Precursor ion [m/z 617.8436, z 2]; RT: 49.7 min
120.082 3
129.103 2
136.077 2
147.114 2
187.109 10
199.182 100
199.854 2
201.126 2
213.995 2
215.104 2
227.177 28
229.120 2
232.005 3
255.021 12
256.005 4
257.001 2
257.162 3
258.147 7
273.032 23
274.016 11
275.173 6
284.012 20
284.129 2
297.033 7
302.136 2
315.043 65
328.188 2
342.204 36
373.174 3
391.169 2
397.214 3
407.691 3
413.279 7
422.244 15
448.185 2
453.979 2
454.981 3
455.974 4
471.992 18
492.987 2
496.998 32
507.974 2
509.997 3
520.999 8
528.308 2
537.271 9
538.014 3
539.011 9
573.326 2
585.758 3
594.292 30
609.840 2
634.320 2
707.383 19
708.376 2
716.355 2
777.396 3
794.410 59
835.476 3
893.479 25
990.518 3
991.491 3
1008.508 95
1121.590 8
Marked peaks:
120.082: F immonium
129.103: y1-H2O
147.114: y1
187.109: VS internal
199.182: a2
201.126: SI internal
215.104: DV internal
227.177: b2
229.120: ID internal
257.162: y2-H2O
258.147: y2-NH3
275.173: y2
284.129: DVS-H2O internal
302.136: DVS internal
328.188: IDV internal
342.204: b3
373.174: SIGD internal
422.244: y3
448.185: GDFQ internal
528.308: b5
537.271: y4
594.292: y5
707.383: y6
794.410: y7
893.479: y8
1008.508: y9
1121.590: y10
Matches:
1. LIDVSIGDFQK | secure, 99%
Formula: C56H91N13O18 | Calculated mass: 1233.6605 Da | Bond coverage: 10 of 10 | From protein: Solute carrier organic anion transporter family member 6A1 (SLCO6A1, Q86UG4) | Position in protein: 125-135 | Taxon: Homo sapiens | Residues whose order the peaks leave open: none

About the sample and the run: Material from Homo sapiens was analysed. Fragmentation was done with HCD.